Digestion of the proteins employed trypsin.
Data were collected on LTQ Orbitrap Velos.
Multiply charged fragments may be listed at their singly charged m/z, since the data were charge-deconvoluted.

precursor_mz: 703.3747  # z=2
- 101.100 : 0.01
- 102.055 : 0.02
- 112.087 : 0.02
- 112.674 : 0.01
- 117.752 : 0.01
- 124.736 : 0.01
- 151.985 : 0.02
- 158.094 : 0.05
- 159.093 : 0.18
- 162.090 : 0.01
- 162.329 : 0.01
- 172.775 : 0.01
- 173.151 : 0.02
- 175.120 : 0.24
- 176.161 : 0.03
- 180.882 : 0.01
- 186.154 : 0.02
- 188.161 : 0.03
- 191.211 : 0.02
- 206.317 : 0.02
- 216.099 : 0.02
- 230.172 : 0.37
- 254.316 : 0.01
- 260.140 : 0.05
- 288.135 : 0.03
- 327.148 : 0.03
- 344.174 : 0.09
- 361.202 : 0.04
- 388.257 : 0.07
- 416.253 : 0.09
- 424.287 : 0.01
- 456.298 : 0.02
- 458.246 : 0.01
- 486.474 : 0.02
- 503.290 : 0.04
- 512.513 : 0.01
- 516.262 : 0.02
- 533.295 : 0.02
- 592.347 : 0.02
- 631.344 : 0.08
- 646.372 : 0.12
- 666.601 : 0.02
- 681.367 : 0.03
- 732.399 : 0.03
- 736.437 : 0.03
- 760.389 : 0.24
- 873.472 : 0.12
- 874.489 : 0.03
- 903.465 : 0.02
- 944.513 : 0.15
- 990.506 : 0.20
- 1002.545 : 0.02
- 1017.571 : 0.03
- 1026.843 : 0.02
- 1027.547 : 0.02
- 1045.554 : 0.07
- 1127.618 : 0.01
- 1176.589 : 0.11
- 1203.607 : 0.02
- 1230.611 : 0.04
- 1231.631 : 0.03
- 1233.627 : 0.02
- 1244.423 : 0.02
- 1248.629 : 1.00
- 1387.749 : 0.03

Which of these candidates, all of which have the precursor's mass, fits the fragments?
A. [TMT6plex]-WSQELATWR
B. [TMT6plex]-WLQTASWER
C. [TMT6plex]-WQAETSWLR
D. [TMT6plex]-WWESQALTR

A - [TMT6plex]-WSQELATWR.

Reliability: 0.99
Ions assigned: 102.06: E immonium; 112.09: R-NH3 immonium; 158.09: y1-NH3; 159.09: W immonium; 175.12: y1; 216.10: SQ internal; 230.17: tag ion; 260.14: TW-CO internal; 288.14: TW internal; 344.17: y2-NH3; 361.20: y2; 388.26: a1; 416.25: b1; 503.29: b2; 516.26: y4-NH3; 631.34: b3; 646.37: y5; 760.39: b4; 873.47: b5; 903.47: y7; 944.51: b6; 990.51: y8; 1017.57: a7; 1027.55: b7-H2O; 1045.55: b7; 1231.63: b8